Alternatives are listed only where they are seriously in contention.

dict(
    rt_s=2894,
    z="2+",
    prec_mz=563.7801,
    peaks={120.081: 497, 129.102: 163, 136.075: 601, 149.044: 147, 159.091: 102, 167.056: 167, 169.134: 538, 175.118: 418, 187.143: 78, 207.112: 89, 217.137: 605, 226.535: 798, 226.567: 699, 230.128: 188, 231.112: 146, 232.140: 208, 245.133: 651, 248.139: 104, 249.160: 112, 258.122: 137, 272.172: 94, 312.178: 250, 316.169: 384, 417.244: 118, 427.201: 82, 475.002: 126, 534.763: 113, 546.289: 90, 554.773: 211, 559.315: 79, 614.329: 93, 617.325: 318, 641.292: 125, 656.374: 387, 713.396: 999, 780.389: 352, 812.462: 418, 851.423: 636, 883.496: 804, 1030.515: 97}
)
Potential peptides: {"QFAYAELER": "99%"}
Modifications: none | Molecular formula: C51H75N13O16 | Calculated mass: 1125.5455 Da | Explained intensity: 28% | Bonds covered: 6 of 8 | From protein: Nucleoporin protein Ndc1-Nup (FOMPIDRAFT_1153315, S8F5Z5) | Neutral mass: 1125.546 Da | Residues whose order the peaks leave open: Q1-F2, L7-E8
Labelled peaks:
mz,ion
851.423,y7
136.075,Y immonium
120.081,F immonium
175.118,y1
780.389,y6
617.325,y5
554.773,p-H2O++
258.122,b2-H2O
417.244,y3
248.139,a2
546.289,y4
Probable co-eluting peptide: LMAVGPVVEGR [z=2] - y2 232.140, b2 245.133, b3 316.169, y5 559.315, y6 656.374, y7 713.396, y8 812.462, y9 883.496

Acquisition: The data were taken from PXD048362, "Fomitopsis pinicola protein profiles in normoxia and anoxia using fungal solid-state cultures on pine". Organism: Fomitopsis pinicola. Digest: trypsin. Spectra from Orbitrap Exploris 480.